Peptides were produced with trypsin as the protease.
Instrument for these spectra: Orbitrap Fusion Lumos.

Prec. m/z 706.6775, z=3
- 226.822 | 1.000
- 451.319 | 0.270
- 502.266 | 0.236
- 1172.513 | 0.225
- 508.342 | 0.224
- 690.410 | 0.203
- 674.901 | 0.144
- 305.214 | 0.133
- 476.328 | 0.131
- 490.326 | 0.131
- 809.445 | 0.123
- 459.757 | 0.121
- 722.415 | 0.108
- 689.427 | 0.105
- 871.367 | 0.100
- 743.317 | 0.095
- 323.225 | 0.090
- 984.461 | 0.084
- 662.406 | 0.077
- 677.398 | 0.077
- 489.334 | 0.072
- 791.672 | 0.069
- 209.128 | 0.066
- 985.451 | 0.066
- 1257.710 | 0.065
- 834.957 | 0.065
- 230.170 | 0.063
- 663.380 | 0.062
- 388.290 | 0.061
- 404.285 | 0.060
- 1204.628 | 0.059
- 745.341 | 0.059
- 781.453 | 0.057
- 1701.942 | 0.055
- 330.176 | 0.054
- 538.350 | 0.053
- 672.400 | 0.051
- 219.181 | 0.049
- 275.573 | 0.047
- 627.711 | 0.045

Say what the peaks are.
743.317 y6 | 871.367 y7 | 984.461 y8 | 1172.513 y10 | 404.285 b1 | 722.415 b4 | 809.445 b5 | 502.266 b7++ | 781.453 a5 | 305.214 intact tag

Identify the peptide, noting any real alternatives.
[TMTpro]-VFGNSHGMLQGYC[Carbamidomethyl]STR
Est. probability: 0.99

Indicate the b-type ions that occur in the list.
b1, b4, b5 and b7.

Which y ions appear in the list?
y6, y7, y8 and y10.